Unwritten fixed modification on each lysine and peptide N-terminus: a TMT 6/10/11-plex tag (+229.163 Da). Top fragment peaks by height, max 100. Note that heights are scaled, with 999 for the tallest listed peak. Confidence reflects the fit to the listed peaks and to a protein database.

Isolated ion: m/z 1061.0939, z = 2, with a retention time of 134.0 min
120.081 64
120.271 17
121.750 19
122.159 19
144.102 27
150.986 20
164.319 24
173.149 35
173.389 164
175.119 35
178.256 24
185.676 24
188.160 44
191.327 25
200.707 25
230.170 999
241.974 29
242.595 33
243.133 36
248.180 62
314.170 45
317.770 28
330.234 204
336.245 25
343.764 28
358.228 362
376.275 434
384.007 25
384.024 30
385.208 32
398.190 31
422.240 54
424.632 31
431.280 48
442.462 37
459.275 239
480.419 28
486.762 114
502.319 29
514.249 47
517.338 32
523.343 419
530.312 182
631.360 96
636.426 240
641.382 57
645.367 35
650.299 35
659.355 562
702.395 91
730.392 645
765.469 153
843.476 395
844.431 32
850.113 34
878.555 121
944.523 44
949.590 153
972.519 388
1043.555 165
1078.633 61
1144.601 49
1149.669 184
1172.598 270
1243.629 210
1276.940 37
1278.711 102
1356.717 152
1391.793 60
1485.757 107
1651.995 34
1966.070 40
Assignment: QTAEALEAEAIEIFK - 99%
Modifications: only the fixed ones
Calculated monoisotopic mass: 2120.1771 Da
Matched intensity: 84%
Bond coverage: 14 of 14
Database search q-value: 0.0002
Source protein: Glucosidase 2 subunit beta (GCS2beta, Q9VJD1)
Position in protein: 195-209
Precursor neutral mass: 2120.173 Da
Order taken from the database: none
Ions assigned: 120.08 F immonium, 230.17 tag ion, 243.13 internal LE, 314.17 internal EAL, 330.23 a1, 358.23 b1, 376.28 y1, 385.21 internal AEAL, 431.28 a2, 459.28 b2, 502.32 a3, 523.34 y2, 530.31 b3, 631.36 a4, 636.43 y3, 659.36 b4, 702.40 a5, 730.39 b5, 765.47 y4, 843.48 b6, 878.56 y5, 944.52 a7, 949.59 y6, 972.52 b7, 1043.56 b8, 1078.63 y7, 1144.60 a9, 1149.67 y8, 1172.60 b9, 1243.63 b10, 1278.71 y9, 1356.72 b11, 1391.79 y10, 1485.76 b12

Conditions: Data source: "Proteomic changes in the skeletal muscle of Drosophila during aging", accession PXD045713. Sample: Drosophila melanogaster. Recorded for this sample: run type: fraction series; strain: w1118; material: thorax (skeletal muscle), male; mixed conditions: age 1 week and 8 weeks; fraction: 9. The peptides come from proteins digested with trypsin. Recorded with HCD fragmentation (instrument: Orbitrap Fusion).